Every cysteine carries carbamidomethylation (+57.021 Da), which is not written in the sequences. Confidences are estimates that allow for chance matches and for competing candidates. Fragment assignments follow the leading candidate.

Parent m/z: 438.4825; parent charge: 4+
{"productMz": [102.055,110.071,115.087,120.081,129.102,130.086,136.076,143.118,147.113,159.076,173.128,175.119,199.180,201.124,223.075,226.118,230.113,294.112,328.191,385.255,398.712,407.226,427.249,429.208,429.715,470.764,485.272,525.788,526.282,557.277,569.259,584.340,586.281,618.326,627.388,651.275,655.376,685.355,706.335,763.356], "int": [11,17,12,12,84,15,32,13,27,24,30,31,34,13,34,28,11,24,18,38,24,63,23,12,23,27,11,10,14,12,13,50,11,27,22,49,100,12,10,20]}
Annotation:
y(1) +R 175.12
y(3) +PL 385.26
y(5) +NK 627.39
y(7)++ +PE 427.25
y(8)++ +S 470.76
b(5) 586.28
y(9)-H2O++ 525.79
y(9)-NH3++ 526.28
b(2)-H2O 226.12
b(5)-NH3 569.26
immonium E 102.06
Peptide call: DKVENPQSPENKPLR
Estimated probability: 90%
Modified residues: none
Molecular formula: C74H123N23O26
Calculated mass: 1749.9010 Da
Precursor error: -0.0 ppm
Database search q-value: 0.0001
Source protein: Cadherin-17 (Cdh17, Q9R100)
Location: 812-826
Taxon: Mus musculus
Measured neutral mass: 1749.901 Da
Order not fixed by the main ion series: D1-N5, P6-Q7, P9-E10, N11-K12, P13-L14

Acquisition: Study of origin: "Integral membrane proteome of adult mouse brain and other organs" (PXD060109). The sample is from Mus musculus. The protease here was trypsin.